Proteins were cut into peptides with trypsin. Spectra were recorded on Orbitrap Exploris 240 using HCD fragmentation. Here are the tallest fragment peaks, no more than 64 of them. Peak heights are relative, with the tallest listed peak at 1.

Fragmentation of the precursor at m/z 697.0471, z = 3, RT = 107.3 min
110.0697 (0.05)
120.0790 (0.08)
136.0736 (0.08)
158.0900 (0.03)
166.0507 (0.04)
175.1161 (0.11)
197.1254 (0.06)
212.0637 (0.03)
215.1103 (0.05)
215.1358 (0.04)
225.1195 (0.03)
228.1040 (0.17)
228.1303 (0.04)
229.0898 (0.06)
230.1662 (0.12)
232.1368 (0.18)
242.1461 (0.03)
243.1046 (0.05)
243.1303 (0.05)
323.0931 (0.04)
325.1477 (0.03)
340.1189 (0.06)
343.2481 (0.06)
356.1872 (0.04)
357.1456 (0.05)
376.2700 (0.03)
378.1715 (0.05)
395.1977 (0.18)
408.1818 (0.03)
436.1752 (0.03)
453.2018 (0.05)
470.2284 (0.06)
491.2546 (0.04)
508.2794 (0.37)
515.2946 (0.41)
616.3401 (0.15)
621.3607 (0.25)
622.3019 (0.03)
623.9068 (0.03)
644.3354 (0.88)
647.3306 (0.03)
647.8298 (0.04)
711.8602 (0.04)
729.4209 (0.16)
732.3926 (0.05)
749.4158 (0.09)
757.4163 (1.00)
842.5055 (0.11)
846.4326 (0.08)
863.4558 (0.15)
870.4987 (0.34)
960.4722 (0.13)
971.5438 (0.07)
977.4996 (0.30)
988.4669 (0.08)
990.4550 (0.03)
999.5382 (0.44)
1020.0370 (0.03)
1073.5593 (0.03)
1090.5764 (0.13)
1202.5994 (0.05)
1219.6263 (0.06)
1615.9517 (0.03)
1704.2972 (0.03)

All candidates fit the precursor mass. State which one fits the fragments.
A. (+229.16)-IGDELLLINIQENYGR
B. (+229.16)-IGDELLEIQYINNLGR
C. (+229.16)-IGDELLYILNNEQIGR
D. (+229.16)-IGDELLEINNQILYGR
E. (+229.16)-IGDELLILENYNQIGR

D, i.e. (+229.16)-IGDELLEINNQILYGR. b and y ions matched in the spectrum: 9 for A, 10 for B, 8 for C, 14 for D and 8 for E.

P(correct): 0.99
Explained peaks: y1 at 175.1161, y2 at 232.1368, y3 at 395.1977, y4 at 508.2794, y5 at 621.3607, y6 at 749.4158, y7 at 863.4558, y8 at 977.4996, y9 at 1090.5764, y10 at 1219.6263, b1 at 343.2481, b3 at 515.2946, b4 at 644.3354, b5 at 757.4163, b6 at 870.4987, b7 at 999.5382, y1-NH3 at 158.0900, y2-NH3 at 215.1103, y3-NH3 at 378.1715, y4-NH3 at 491.2546, y6-NH3 at 732.3926, y7-NH3 at 846.4326, y8-NH3 at 960.4722, y9-NH3 at 1073.5593, y10-NH3 at 1202.5994, a4 at 616.3401, a5 at 729.4209, a6 at 842.5055, a7 at 971.5438, internal EL-CO at 215.1358, internal EL-H2O at 225.1195, internal IN at 228.1303, internal NN at 229.0898, internal QI at 242.1461, internal NQ at 243.1046, internal EL at 243.1303, internal NQI at 356.1872, internal NNQ at 357.1456, internal INNQ at 470.2284, imm(Y) at 136.0736, tag ion at 230.1662